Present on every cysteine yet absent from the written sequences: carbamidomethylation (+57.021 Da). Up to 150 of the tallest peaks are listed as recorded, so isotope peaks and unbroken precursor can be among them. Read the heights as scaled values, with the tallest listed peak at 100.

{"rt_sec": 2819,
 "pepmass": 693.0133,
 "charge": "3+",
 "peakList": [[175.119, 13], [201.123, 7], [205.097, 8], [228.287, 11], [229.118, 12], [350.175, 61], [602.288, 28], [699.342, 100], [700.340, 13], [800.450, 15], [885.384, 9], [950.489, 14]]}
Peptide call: LGFFKEVEIEDAPGSAPDR [60%]; alternatively anything else [40%]
Interpreted peaks: 175.12 y1, 201.12 internal EV-CO, 205.10 internal GF, 229.12 internal EV, 350.18 y7 2+, 602.29 y6, 699.34 y7, 700.34 y7 13C, 950.49 b8

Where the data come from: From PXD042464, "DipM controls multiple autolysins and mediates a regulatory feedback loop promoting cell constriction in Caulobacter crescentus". The sample was prepared from Caulobacter vibrioides. Recorded for this sample: strain: NA1000 derivative; material: cells; extract: anti-FLAG co-immunoprecipitation after formaldehyde crosslinking. Peptides were produced with trypsin as the protease. Acquisition details: instrument Q Exactive Plus, fragmentation HCD.